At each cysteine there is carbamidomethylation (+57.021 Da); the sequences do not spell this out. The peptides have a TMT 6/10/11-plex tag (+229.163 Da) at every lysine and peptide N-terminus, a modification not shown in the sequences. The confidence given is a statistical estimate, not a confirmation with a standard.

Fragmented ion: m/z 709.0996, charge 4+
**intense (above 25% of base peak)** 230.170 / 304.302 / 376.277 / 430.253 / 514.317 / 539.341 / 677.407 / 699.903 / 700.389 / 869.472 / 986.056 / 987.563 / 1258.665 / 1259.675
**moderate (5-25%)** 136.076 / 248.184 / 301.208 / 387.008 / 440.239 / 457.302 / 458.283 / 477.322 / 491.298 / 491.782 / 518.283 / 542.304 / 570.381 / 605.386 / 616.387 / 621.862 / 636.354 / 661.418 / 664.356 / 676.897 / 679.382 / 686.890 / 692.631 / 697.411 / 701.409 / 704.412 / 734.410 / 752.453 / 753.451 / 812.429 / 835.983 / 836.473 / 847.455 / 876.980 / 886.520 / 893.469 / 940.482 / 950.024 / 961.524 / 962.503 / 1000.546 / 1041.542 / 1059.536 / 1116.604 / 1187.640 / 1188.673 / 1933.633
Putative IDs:
#1 VANPSGNLTDTYVQDCGDGTYK [90%]
Mods: only the fixed ones; Molecular formula: C115[13C]8H191N29[15N]2O43S; Protein: Filamin A (Flna, A0A8I5ZV49); Position in protein: 1297-1318; Neutral mass: 2832.369 Da
Assigned peaks: 376.277 = y1+, 539.341 = y2+, 697.411 = y4+, 514.317 = b3+, 869.472 = b7+, 136.076 = Y immonium, 230.170 = intact tag

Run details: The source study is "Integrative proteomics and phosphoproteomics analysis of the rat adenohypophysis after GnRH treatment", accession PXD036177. Sampled organism(s): Rattus norvegicus. Experimental condition: material: adenohypophysis; multiplexed conditions: negative control and GnRH (gonadorelin) treated. Proteins were subjected to digestion with trypsin. MS instrument: Q Exactive HF | fragmentation: HCD.